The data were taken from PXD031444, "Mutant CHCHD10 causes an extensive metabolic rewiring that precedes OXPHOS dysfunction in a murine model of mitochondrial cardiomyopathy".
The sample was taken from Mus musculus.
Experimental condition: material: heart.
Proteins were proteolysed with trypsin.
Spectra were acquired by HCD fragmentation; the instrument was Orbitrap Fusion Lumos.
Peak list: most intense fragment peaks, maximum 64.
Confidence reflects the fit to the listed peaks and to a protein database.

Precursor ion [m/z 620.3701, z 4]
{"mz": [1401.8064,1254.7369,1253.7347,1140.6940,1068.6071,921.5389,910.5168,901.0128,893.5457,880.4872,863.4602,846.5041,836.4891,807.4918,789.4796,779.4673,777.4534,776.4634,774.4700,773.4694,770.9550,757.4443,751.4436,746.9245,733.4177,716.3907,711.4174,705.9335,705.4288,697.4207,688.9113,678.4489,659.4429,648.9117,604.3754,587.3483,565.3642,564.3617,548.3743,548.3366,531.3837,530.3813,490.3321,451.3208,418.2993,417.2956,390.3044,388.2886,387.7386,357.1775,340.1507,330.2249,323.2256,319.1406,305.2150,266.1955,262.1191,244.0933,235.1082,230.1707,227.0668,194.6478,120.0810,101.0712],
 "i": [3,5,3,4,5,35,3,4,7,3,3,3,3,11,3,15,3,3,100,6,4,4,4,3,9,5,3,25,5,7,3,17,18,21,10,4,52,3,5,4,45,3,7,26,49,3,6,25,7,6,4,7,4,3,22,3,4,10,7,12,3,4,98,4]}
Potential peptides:
#1 [TMTpro]-LLQDFFNGK[TMTpro]ELNK[TMTpro] (99%)
Formula: C96[13C]21H187N21[15N]6O30 | Error: +2.0 ppm | Intensity explained: 82% | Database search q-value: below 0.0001 | Measured neutral mass: 2477.451 Da
Fragment ions:
b4: 774.4700
immonium F: 120.0810
y2: 565.3642
b1: 418.2993
b2: 531.3837
b5: 921.5389
y1: 451.3208
y7++: 705.9335
tag ion: 305.2150
y6++: 648.9117
b3: 659.4429
y3: 678.4489
y8++: 779.4673
y4: 807.4918
int QD: 244.0933
int NGK[TMTpro]: 604.3754
int NGK[TMTpro]E: 733.4177
y7-NH3++: 697.4207
int GK[TMTpro]: 490.3321
a5: 893.5457
a1: 390.3044
int LQD: 357.1775
b6: 1068.6071
b10++: 901.0128
y8-NH3++: 770.9550
immonium Q: 101.0712
b4-NH3: 757.4443
y2-NH3: 548.3366
int FNGK[TMTpro]: 751.4436
int FN: 262.1191
b9++: 836.4891
int FNG: 319.1406
y4-H2O: 789.4796
y10++: 910.5168